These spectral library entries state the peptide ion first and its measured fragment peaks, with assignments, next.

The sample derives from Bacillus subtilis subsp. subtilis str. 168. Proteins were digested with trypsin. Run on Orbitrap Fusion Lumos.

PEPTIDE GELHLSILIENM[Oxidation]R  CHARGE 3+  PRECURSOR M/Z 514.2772
148.063 384
148.069 601
148.082 1028
148.089 665
148.095 408
175.119 401 [y1+]
176.997 353
178.281 3147
180.881 560
180.992 439
187.144 364
191.013 518
199.180 1030 [int. IL-CO]
201.123 401 [int. LS]
215.139 452 [int. EL-CO]
227.175 590 [int. IL]
243.134 471 [int. EL]
262.940 492
283.124 696 [y4++]
290.944 373
298.977 401
300.956 450
302.954 517
320.927 659
329.983 465
332.852 4375
337.930 335
338.937 337
339.666 2680 [y5++]
341.774 1107
342.967 411
343.773 1052
346.794 786
350.863 1254
354.948 920
361.714 1218
368.034 351
372.199 1091 [y3-CH4SO+]
372.959 523
375.711 701 [b7++]
388.915 3171
395.930 825
396.208 1389 [y6++]
400.954 484
400.972 341
400.990 597
413.032 520
413.756 341
414.764 457
416.910 690
418.256 2273
423.248 750 [b8-H2O++]
432.253 2339 [b8++]
433.914 584
436.197 3239 [y3+]
439.772 616
440.780 3296
444.776 851
448.770 1249
456.900 488
462.801 422
468.703 997
472.973 702
473.806 1908
474.798 443
477.752 922
488.795 1686 [b9++]
490.983 1554
491.817 1887
495.761 2534
495.834 1149
495.854 751
495.872 605
496.823 377
496.991 1200
497.009 334
501.242 2160 [y4-CH4SO+]
531.800 552
531.820 1218
531.839 384
531.857 623
532.655 431
547.228 471 [y4-H2O+]
549.830 2026
550.299 1019 [b5+]
565.240 9999 [y4+]
614.326 2002 [y5-CH4SO+]
619.320 1149 [b6-H2O+]
637.331 2065 [b6+]
651.357 1147
678.324 7787 [y5+]
722.419 467 [a7+]
727.410 381 [y6-CH4SO+]
732.404 3278 [b7-H2O+]
750.414 5532 [b7+]
791.408 874 [y6+]
835.504 426 [a8+]
845.488 612 [b8-H2O+]
863.498 6723 [b8+]
976.583 788 [b9+]
Match probability: 99%

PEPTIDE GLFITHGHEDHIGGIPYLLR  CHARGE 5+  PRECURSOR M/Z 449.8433
156.093 206
156.635 234
160.008 241
161.877 210
163.545 228
171.113 1128 [b2+]
175.119 1633 [y1+]
178.281 4968
180.886 284
201.147 623 [y3++]
222.344 357
233.128 839 [int. PY-CO]
233.164 852 [int. LF-CO]
261.123 524 [int. PY]
261.159 345 [int. LF]
288.203 6318 [y2+]
331.205 6332 [y5++]
337.363 287
362.026 543
363.022 408
364.023 868
390.205 466
401.287 9999 [y3+]
415.306 295
416.022 276
418.620 311
432.087 504
434.084 1738
454.740 349
462.901 1355
463.236 1627
472.566 529
476.246 296
491.241 794 [b14+++]
491.574 804 [b14+++ 13C]
513.750 355
519.526 2302
519.603 4148
519.776 2961
521.228 436
523.743 341
524.247 420
528.736 381
528.935 4084 [b15+++]
537.741 951
561.287 537 [b16+++]
561.620 1031 [b16+++ 13C]
563.773 723
564.350 2737 [y4+]
577.770 804
605.648 934 [y16+++]
606.313 854
609.298 442
614.605 403
620.315 862
622.793 1153 [b11++]
634.312 417
634.813 480
651.052 352
651.305 4087
661.403 3642 [y5+]
665.337 361
693.848 2783
707.846 4672 [b13++]
736.357 3515 [b14++]
778.901 850
779.402 900
792.899 6381 [b15++]
925.268 328
937.420 312
1951.391 372
Match probability: 98%